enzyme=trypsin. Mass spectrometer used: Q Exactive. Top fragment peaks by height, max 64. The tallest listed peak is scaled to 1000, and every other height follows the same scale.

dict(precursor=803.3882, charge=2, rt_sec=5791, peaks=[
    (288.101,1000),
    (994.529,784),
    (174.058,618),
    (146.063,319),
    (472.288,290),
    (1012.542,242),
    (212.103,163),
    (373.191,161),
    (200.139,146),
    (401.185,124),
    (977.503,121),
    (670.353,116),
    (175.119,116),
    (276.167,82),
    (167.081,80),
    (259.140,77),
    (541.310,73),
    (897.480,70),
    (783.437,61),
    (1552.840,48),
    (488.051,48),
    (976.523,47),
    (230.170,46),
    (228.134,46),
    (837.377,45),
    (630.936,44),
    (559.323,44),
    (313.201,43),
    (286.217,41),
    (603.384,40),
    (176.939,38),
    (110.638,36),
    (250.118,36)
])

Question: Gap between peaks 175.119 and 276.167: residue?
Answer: The distance between the peaks is 101.048, which fits the residue mass of threonine (T), 101.048.

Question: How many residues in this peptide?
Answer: A total of 13 residues.

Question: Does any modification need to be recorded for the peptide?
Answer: Yes, the peptide has acetylation on the N-terminus and phosphorylation on S9.

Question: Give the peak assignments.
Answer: 175.119 -> y1 +R, 276.167 -> y2 +T, 472.288 -> y4 +PV, 174.058 -> b1 +[Acetyl]-M, 288.101 -> b2 +N, 401.185 -> b3 +L, 259.140 -> y2-NH3, 541.310 -> y5-H3PO4, 670.353 -> y6-H3PO4, 783.437 -> y7-H3PO4, 897.480 -> y8-H3PO4, 994.529 -> y9-H3PO4, 146.063 -> a1, 373.191 -> a3, 200.139 -> int NL-CO, 212.103 -> int PN, 228.134 -> int NL

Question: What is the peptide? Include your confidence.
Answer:
1. [Acetyl]-MNLLPNIES[Phospho]PVTR (confident, 99%)